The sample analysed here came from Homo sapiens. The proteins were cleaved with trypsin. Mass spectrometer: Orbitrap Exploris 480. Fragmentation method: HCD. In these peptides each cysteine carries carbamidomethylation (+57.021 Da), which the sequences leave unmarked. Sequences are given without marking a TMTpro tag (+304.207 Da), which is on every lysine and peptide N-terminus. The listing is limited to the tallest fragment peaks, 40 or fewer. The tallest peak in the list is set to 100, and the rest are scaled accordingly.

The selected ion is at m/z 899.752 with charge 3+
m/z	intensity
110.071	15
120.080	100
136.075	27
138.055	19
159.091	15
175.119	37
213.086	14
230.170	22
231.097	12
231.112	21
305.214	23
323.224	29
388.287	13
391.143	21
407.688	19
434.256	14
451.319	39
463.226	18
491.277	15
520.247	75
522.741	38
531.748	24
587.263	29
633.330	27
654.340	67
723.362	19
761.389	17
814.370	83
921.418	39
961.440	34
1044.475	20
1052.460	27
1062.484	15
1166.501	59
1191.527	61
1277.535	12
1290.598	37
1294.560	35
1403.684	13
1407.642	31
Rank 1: EGYCFTEVLQNMCQIGSSNR
Probability correct: 99%
Competing matches: none
Molecular formula: C106[13C]7H178N30[15N]2O38S3 | Theoretical neutral mass: 2696.2317 Da | Matched intensity: 74% | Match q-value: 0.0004 | Protein: Fibrillin-1 (FBN1, P35555) | Position in protein: 2336-2355 | Organism: Homo sapiens
Explained peaks: 120.080 [F immonium], 136.075 [Y immonium], 175.119 [y1], 213.086 [internal TE-H2O], 231.097 [internal TE], 305.214 [whole tag], 434.256 [b1], 463.226 [y4], 491.277 [b2], 520.247 [y5], 633.330 [y6], 654.340 [b3], 761.389 [y7], 814.370 [b4], 921.418 [y8], 961.440 [b5], 1044.475 [b6-H2O], 1052.460 [y9], 1062.484 [b6], 1166.501 [y10], 1191.527 [b7], 1277.535 [y11-NH3], 1290.598 [b8], 1294.560 [y11], 1403.684 [b9], 1407.642 [y12]